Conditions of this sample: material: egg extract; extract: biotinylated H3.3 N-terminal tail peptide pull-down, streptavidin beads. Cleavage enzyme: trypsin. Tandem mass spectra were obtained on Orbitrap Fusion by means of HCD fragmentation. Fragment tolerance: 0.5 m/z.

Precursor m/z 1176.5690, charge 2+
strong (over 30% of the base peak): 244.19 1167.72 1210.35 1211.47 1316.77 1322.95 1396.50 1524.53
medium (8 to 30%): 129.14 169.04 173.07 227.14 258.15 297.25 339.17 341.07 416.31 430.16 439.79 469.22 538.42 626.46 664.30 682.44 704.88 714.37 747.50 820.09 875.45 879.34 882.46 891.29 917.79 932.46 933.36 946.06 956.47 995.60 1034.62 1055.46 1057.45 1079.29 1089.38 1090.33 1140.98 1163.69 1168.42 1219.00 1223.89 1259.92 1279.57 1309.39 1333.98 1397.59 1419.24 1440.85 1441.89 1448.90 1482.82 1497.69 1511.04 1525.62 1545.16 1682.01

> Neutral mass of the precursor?
Using (m/z − 1.00728) × 2, the mass is 2351.123 Da.

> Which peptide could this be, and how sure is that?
{"EIGGDVEKQADMFMSGIQLQR": 0.99}

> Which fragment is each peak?
416.31 y3; 714.37 y6; 932.46 y8; 1079.29 y9; 1210.35 y10; 1396.50 y12; 1524.53 y13; 891.29 y15^2; 1055.46 y19^2; 956.47 b9; 1089.38 b20^2; 339.17 b4-H2O; 1167.72 precursor-H2O^2; 933.36 y8+i; 1211.47 y10+i; 1397.59 y12+i; 1525.62 y13+i